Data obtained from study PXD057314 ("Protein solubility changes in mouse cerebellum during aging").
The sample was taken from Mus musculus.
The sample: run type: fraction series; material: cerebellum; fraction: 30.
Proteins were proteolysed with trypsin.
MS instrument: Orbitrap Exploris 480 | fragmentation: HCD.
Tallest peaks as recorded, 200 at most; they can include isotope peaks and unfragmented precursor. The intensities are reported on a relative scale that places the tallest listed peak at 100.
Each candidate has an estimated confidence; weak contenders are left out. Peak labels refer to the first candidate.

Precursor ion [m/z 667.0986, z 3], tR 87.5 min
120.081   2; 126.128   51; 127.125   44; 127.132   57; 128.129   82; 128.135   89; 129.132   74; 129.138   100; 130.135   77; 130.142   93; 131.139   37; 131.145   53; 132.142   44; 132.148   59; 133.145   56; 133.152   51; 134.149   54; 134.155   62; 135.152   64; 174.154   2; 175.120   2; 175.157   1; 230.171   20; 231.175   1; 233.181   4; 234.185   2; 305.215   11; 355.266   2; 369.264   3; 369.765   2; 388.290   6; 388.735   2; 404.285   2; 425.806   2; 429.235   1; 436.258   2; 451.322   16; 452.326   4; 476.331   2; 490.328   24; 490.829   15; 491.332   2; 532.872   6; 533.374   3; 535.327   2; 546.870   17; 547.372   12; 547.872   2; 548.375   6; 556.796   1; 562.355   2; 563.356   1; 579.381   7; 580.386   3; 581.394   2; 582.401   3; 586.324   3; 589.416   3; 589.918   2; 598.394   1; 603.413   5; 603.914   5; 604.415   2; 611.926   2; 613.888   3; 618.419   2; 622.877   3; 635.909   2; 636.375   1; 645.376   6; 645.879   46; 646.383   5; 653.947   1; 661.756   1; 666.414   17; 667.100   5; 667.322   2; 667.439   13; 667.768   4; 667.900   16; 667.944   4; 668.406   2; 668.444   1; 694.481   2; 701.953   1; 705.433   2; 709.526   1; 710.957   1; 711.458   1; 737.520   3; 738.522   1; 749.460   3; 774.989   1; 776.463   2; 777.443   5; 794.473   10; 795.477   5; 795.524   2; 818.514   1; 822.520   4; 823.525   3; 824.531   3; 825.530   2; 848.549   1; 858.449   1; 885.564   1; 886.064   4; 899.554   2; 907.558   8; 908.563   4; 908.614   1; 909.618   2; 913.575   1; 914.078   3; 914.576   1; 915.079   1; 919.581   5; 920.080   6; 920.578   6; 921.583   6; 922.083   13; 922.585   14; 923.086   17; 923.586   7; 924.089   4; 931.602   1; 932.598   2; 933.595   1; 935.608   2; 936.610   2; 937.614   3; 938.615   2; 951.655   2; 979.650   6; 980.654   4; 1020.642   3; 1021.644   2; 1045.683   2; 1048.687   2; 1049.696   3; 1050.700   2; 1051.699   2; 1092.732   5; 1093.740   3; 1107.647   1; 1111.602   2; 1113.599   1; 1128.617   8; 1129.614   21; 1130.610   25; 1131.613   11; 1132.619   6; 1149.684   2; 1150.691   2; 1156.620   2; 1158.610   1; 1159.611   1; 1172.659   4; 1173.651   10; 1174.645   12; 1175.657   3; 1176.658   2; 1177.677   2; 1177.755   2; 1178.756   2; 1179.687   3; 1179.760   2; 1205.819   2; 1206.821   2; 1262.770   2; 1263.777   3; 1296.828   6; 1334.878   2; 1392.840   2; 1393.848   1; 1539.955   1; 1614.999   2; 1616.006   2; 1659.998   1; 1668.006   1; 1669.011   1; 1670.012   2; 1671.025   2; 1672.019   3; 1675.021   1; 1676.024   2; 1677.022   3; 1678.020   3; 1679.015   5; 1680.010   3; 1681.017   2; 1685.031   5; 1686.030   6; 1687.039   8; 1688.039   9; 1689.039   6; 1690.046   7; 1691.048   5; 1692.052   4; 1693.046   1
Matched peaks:
reporter	126.13
reporter	127.13
reporter	127.13
reporter	128.13
reporter	128.14
reporter	129.13
reporter	129.14
reporter	130.14
reporter	130.14
reporter	131.14
reporter	131.15
reporter	132.14
reporter	132.15
reporter	133.15
reporter	133.15
reporter	134.15
reporter	134.16
reporter	135.15
tag ion	305.22
b(1)^2	369.26
b(1)^2 M+1	369.77
y(4)-H2O^2	388.74
b(2)^2	425.81
y(1)	451.32
y(1) M+1	452.33
b(3)^2	490.33
b(3)^2 M+1	490.83
b(3)^2 M+2	491.33
b(4)^2	546.87
b(4)^2 M+1	547.37
b(4)^2 M+2	547.87
y(2)-NH3	562.36
y(2)-NH3 M+1	563.36
y(2)	579.38
y(2) M+1	580.39
b(5)^2	603.41
b(5)^2 M+1	603.91
b(5)^2 M+2	604.42
y(8)-H2O^2	622.88
p^3	667.10
b(7)-H2O^2	701.95
a(1)	709.53
b(7)^2	710.96
b(7)^2 M+1	711.46
b(1)	737.52
b(1) M+1	738.52
b(8)^2	774.99
y(4)-H2O	776.46
y(4)-NH3	777.44
y(4)	794.47
y(4) M+1	795.48
y(5)	907.56
y(5) M+1	908.56
a(3)	951.66
b(3)	979.65
b(3) M+1	980.65
y(6)	1020.64
y(6) M+1	1021.64
b(4)	1092.73
b(4) M+1	1093.74
y(7)	1149.68
y(7) M+1	1150.69
b(5)	1205.82
b(5) M+1	1206.82
y(8)	1262.77
y(8) M+1	1263.78
Likeliest peptide: [TMTpro]-K[TMTpro]LEIIQSQK[TMTpro] (firm, 99%)
Organism: Mus musculus
Observed mass: 1998.274 Da
Stretches of unproven order: Q6-S7